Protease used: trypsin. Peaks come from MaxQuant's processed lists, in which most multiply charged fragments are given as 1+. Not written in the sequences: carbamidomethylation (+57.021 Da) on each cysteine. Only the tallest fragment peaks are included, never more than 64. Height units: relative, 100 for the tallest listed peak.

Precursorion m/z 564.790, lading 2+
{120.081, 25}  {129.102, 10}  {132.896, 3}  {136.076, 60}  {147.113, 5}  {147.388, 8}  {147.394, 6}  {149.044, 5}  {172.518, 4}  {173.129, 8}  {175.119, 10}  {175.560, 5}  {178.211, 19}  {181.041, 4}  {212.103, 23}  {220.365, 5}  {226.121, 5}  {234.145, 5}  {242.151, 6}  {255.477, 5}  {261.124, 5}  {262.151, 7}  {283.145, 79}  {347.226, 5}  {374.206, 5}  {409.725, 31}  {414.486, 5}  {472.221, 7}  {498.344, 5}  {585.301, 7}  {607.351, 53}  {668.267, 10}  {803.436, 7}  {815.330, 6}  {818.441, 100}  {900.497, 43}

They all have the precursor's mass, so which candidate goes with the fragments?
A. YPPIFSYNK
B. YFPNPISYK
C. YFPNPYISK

Answer: C
Matches among the b and y ions: 2 for A, 4 for B and 6 for C.

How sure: 0.95
Assignments: 818.441 = y7; 283.145 = a2; 136.076 = immonium Y; 607.351 = y5; 409.725 = y7^2; 120.081 = immonium F; 212.103 = PN internal; 129.102 = y1-H2O; 472.221 = PNPY internal; 585.301 = PNPYI internal; 347.226 = y3; 147.113 = y1; 234.145 = y2; 374.206 = PYI internal; 261.124 = PY internal